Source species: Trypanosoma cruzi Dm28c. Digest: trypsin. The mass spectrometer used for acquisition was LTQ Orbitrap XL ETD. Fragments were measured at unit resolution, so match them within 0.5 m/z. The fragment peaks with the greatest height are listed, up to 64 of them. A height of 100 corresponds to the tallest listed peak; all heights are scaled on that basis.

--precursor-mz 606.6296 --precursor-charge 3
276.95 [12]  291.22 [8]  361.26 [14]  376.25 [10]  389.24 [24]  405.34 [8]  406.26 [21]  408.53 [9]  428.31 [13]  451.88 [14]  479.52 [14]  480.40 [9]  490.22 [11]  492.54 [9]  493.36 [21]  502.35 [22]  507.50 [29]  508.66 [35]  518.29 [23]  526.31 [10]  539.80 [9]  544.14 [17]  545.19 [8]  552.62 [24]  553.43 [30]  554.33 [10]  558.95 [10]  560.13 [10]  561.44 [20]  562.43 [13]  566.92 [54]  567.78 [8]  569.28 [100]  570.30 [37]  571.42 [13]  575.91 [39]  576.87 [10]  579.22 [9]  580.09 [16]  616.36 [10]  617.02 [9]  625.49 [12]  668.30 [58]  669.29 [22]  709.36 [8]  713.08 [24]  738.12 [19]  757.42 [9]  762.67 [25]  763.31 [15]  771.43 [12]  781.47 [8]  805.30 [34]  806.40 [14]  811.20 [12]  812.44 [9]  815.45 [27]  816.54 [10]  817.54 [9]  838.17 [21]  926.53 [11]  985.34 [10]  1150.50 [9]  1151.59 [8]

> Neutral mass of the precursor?
From (m/z − 1.00728) × 3 we get 1816.867 Da.

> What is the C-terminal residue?
K = lysine.

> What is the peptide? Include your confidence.
FEVHEYPTFVYTTGK (confident)

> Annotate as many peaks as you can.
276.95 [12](n/a)  291.22 [8](n/a)  361.26 [14](n/a)  376.25 [10](b3)  389.24 [24](n/a)  405.34 [8](n/a)  406.26 [21](y4)  408.53 [9](y7++)  428.31 [13](n/a)  451.88 [14](b7++)  479.52 [14](n/a)  480.40 [9](n/a)  490.22 [11](n/a)  492.54 [9](n/a)  493.36 [21](b8-H2O++)  502.35 [22](b8++)  507.50 [29](y9++)  508.66 [35](n/a)  518.29 [23](n/a)  526.31 [10](n/a)  539.80 [9](n/a)  544.14 [17](n/a)  545.19 [8](n/a)  552.62 [24](n/a)  553.43 [30](n/a)  554.33 [10](n/a)  558.95 [10](n/a)  560.13 [10](n/a)  561.44 [20](n/a)  562.43 [13](n/a)  566.92 [54](b9-H2O++)  567.78 [8](n/a)  569.28 [100](y5)  570.30 [37](y5 isotope)  571.42 [13](n/a)  575.91 [39](b9++)  576.87 [10](n/a)  579.22 [9](n/a)  580.09 [16](n/a)  616.36 [10](n/a)  617.02 [9](n/a)  625.49 [12](b10++)  668.30 [58](y6)  669.29 [22](y6 isotope)  709.36 [8](n/a)  713.08 [24](n/a)  738.12 [19](n/a)  757.42 [9](b12++)  762.67 [25](n/a)  763.31 [15](n/a)  771.43 [12](y13++)  781.47 [8](n/a)  805.30 [34](b6)  806.40 [14](b6 isotope)  811.20 [12](n/a)  812.44 [9](n/a)  815.45 [27](y7)  816.54 [10](y7 isotope)  817.54 [9](n/a)  838.17 [21](n/a)  926.53 [11](n/a)  985.34 [10](n/a)  1150.50 [9](b9)  1151.59 [8](b9 isotope)

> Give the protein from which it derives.
Protein disulfide isomerase (TCDM_08446, V5ASA4), residues 116 to 130.